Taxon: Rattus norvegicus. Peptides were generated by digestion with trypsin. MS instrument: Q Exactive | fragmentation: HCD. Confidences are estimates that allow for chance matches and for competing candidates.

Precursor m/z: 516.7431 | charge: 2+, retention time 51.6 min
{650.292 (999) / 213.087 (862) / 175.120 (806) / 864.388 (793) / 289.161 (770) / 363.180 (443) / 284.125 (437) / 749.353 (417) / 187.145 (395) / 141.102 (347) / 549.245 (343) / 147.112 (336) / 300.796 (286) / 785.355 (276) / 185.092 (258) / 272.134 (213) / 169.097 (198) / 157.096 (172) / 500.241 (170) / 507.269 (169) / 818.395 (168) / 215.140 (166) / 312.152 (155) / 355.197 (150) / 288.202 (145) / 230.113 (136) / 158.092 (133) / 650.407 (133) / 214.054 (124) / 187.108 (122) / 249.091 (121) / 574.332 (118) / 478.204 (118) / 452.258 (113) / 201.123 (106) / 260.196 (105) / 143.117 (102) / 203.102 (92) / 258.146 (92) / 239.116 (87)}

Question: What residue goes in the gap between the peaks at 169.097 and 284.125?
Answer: They sit 115.028 apart, and that matches aspartate (D) (residue mass 115.027).

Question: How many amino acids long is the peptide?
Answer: Residue count: 10.

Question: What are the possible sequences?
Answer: APDVTADMGR
Confidence: near certain
Alternatives: n/a

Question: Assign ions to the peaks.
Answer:
mz,ion
141.102,a2
158.092,y1-NH3
169.097,b2
175.120,y1
185.092,int(PD-CO)
201.123,int(VT)
213.087,int(PD)
284.125,b3
363.180,y3
478.204,y4
549.245,y5
650.292,y6
749.353,y7
864.388,y8

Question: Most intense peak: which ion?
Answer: The peak at m/z 650.292 is y6: the last 6 residues (TADMGR), charge 1+.

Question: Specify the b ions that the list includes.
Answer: b2 and b3.